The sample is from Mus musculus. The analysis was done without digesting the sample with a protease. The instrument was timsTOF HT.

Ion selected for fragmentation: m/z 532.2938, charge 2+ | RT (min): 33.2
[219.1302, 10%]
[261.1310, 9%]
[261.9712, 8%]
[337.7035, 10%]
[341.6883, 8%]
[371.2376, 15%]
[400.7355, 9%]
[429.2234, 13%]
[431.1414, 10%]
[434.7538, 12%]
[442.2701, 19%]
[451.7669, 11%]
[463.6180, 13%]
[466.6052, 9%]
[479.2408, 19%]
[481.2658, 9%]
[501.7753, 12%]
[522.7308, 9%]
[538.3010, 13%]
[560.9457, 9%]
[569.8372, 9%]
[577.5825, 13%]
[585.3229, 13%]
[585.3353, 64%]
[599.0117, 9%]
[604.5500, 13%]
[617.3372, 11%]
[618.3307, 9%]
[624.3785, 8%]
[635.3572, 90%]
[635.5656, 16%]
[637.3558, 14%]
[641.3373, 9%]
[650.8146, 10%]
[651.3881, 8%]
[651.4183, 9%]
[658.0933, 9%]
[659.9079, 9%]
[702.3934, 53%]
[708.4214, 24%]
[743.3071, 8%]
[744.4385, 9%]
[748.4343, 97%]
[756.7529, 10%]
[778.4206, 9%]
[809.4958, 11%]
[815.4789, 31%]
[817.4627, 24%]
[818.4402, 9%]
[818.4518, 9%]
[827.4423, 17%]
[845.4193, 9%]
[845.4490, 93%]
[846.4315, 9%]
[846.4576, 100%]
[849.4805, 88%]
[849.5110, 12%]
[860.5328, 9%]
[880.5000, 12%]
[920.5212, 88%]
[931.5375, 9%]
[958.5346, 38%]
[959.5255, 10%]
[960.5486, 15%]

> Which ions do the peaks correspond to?
* 219.1302 = y2+
* 635.3572 = y5+
* 748.4343 = y6+
* 849.4805 = y7+
* 920.5212 = y8+
* 585.3353 = b5+
* 845.4490 = b7+
* 958.5346 = b8+
* 617.3372 = y5-H2O+
* 618.3307 = y5-NH3+
* 827.4423 = b7-H2O+
* 371.2376 = TLR internal
* 846.4576 = b7+ iso1

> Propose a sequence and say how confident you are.
(ac)-TATLRPYLS
Confidence: 99%

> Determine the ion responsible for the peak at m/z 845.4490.
m/z 845.4490: b7+, the first 7 residues (TATLRPY), charge 1+.

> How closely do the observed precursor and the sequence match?
The calculated m/z equals 532.2928; accordingly, the error equals +2.0 ppm.

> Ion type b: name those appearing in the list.
b5, b7 and b8.